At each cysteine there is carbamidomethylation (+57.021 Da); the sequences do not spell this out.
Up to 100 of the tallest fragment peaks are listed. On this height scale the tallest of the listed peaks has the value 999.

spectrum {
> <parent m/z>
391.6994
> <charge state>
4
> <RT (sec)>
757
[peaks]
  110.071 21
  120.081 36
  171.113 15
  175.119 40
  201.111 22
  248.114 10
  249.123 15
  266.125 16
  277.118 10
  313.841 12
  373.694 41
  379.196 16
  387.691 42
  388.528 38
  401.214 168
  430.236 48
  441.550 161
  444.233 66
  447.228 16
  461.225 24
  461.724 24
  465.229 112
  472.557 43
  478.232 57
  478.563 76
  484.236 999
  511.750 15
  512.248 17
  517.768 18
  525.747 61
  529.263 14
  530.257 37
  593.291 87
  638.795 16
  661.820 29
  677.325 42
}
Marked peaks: 484.236 (y12³⁺), 401.214 (y3), 441.550 (y10³⁺), 465.229 (y11³⁺), 593.291 (y9²⁺), 444.233 (b8²⁺), 677.325 (y5), 175.119 (y1), 388.528 (b10³⁺), 530.257 (y4), 120.081 (imm. F), 661.820 (y10²⁺), 201.111 (y3²⁺), 110.071 (imm. H), 517.768 (b9²⁺), 512.248 (y4-H2O), 266.125 (internal-HQ), 249.123 (internal-FE-CO), 171.113 (b2), 529.263 (y8²⁺), 277.118 (internal-FE)
Putative peptide: LGAHQRSHFEPER, probability 99%
Modified residues: none | Formula: C67H102N24O20 | Calculated mass: 1562.7702 Da | Intensity explained: 80% | Bond coverage: 9 of 12 | Observed mass: 1562.768 Da | Residues whose order the peaks leave open: R6-H8, P11-E12

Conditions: The spectra were recorded with HCD fragmentation. The peptides are synthetic standards.